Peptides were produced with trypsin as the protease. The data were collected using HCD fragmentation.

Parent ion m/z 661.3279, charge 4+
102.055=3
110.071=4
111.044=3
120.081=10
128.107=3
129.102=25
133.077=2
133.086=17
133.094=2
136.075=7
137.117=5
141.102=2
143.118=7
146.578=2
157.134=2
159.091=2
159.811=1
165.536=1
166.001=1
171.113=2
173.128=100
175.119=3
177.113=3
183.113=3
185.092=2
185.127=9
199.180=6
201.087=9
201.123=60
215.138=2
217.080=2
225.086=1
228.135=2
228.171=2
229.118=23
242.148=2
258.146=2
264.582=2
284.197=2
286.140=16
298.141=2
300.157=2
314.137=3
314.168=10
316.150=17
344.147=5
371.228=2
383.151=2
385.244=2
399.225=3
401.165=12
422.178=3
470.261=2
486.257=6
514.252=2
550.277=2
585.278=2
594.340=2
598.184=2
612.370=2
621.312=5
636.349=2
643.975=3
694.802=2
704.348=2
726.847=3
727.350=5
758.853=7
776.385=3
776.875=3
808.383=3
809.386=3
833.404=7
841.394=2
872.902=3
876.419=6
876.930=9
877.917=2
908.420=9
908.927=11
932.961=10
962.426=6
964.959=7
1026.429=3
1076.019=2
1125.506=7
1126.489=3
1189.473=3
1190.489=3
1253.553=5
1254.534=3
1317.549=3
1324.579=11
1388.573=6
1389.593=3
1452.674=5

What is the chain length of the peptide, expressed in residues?
Residue count: 23.

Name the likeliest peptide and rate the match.
SLDLDGIIAEVKAQYEEM[+15.9949]AKC[+57.0215]SR
Match probability: 99%
Also possible: -

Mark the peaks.
173.13 a2
201.12 b2
229.12 LD internal
316.15 b3
286.14 LDG internal
401.17 DLDG internal
908.93 y15++ M+1
314.17 IAE internal
932.96 y16-CH4SO++
185.13 IA internal
908.42 y15++
201.09 AE internal
136.08 immonium Y
758.85 y12++
964.96 y16++
143.12 GI-CO internal
876.42 y15-CH4SO++
1388.57 y11
621.31 y5
1253.55 y10-CH4SO
727.35 y12-CH4SO++ M+1
344.15 DLD internal
183.11 b2-H2O
726.85 y12-CH4SO++
102.06 immonium E
776.39 y20+++
422.18 y3
872.90 y14++
399.23 LDGI internal
1026.43 y8
1317.55 y10
175.12 y1
808.38 y13++
300.16 AEV internal
171.11 GI internal
228.17 VK internal
704.35 y6-CH4SO
694.80 y11++
550.28 y4
157.13 IA-CO internal
284.20 GII internal
298.14 b3-H2O

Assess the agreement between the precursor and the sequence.
Using the theoretical m/z of 661.3255, one obtains an error of +3.7 ppm.